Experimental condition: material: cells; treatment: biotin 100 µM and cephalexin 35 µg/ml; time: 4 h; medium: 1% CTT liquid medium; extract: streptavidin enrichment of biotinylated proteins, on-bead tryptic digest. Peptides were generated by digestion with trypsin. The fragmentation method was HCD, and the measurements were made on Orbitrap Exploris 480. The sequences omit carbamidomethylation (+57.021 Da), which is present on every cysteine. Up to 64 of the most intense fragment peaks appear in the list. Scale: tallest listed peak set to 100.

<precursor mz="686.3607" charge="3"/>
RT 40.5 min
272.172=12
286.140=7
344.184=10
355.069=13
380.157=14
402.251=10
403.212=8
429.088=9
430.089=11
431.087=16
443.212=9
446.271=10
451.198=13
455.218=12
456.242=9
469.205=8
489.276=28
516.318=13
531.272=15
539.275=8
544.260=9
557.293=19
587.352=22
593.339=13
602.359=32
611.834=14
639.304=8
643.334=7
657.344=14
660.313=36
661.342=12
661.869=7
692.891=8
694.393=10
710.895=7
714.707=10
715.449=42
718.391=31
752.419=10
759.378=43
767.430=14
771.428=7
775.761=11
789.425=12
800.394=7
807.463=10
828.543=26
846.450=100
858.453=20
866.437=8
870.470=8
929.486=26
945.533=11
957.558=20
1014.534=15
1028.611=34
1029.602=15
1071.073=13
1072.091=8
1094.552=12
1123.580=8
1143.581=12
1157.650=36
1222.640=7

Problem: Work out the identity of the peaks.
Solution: 516.318 [y4]; 587.352 [y5]; 718.391 [y6]; 789.425 [y7]; 846.450 [y8]; 945.533 [y9]; 456.242 [b4]; 557.293 [b5]; 767.430 [b7]; 771.428 [y7-H2O]; 1143.581 [y11-H2O]; 539.275 [b5-H2O]; 1094.552 [b10-H2O]

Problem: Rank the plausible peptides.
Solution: LDVQTPIEDTVGAMAELVR
Assignment confidence: secure, 99%
Probably co-isolated: TLEAEILLSAVGR (2+), giving 344.184 [b3]; 489.276 [y5]; 544.260 [b5]; 602.359 [y6]; 657.344 [b6]; 715.449 [y7]; 1028.611 [y10]; 1157.650 [y11]